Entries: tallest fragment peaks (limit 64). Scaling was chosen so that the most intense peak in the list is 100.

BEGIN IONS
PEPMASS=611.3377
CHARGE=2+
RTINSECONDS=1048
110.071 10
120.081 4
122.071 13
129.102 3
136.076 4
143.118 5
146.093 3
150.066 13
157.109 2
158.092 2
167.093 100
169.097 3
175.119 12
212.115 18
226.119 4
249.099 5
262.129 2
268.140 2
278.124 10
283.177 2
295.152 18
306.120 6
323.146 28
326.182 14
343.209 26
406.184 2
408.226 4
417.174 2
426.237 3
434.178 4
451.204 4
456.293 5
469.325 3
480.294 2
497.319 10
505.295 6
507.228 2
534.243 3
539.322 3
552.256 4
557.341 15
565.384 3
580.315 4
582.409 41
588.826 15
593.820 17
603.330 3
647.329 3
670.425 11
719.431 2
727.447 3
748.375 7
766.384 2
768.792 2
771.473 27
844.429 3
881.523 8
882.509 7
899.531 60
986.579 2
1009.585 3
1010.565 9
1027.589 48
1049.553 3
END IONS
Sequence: H[+57.0215]QQTITIPAR
Probability: 55%
Close rivals: [+57.0215]-HQQTITIPAR (35%)
The fragments leave the site open.
Protein: Complement C3 (C3, Q2UVX4); Location: 881-890
Peak annotations, taking the likeliest candidate: 110.071 (immonium H) | 157.109 (y_1-H2O) | 158.092 (y_1-NH3) | 167.093 (a_1) | 169.097 (int(PA)) | 175.119 (y_1) | 295.152 (a_2) | 306.120 (b_2-NH3) | 323.146 (b_2) | 326.182 (y_3-NH3) | 343.209 (y_3) | 434.178 (b_3-NH3) | 451.204 (b_3) | 456.293 (y_4) | 505.295 (y_9-H2O(2+)) | 534.243 (b_4-H2O) | 552.256 (b_4) | 557.341 (y_5) | 647.329 (b_5-H2O) | 670.425 (y_6) | 748.375 (b_6-H2O) | 766.384 (b_6) | 771.473 (y_7) | 881.523 (y_8-H2O) | 882.509 (y_8-NH3) | 899.531 (y_8) | 1009.585 (y_9-H2O) | 1010.565 (y_9-NH3) | 1027.589 (y_9)

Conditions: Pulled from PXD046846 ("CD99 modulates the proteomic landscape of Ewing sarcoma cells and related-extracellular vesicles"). The sample material stems from Homo sapiens. Conditions of this sample: strain: TC-71; material: extracellular vesicles from cell culture medium; health: Ewing sarcoma; medium: IMDM with 10% vesicle-depleted fetal bovine serum; time: 24 h conditioning; extract: RIPA lysate, tryptic digest. Proteins were subjected to digestion with trypsin. Instrument for these spectra: Q Exactive.